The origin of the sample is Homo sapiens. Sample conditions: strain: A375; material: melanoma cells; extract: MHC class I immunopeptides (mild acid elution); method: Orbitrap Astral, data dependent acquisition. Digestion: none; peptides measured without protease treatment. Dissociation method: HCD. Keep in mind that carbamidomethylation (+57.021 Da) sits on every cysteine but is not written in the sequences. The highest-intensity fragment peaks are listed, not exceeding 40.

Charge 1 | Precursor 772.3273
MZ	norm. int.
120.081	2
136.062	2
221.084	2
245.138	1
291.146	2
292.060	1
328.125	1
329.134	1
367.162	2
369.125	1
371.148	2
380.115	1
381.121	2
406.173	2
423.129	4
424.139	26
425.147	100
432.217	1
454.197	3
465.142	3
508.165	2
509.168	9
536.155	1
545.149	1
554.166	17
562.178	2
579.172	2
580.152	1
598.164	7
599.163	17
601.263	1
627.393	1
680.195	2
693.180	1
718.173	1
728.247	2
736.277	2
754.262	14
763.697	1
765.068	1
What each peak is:
454.20,y5
120.08,immonium F
406.17,b5
367.16,y4
601.26,y6
Putative peptide: GGGFSSGGF (0.90)
Modified residues: none
Calculated monoisotopic mass: 771.3188 Da
Share of listed intensity explained: 4%
Bond coverage: 3 of 8
From protein: Keratin, type I cytoskeletal 10 (KRT10, P13645)
Position in protein: 44-52
Order not shown by the fragments: S6-F9